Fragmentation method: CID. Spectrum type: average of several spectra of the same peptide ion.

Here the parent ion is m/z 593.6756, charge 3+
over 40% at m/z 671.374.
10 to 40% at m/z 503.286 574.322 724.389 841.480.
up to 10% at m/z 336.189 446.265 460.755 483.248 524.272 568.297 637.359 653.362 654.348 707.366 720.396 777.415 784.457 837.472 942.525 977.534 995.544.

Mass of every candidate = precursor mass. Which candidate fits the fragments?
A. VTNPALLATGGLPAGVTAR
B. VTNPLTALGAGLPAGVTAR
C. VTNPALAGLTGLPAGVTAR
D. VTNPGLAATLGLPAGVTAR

C. Matches among the b and y ions: 9 for A, 8 for B, 12 for C and 10 for D.

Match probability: 99%
Assigned peaks:
mz,ion
336.19,y7(2+)
446.27,y4
483.25,b5
503.29,y5
574.32,y6
653.36,y7-18
654.35,y7-17
671.37,y7
707.37,b8-17
724.39,b8
784.46,y8
837.47,b9
841.48,y9
942.53,y10
977.53,b11-18
995.54,b11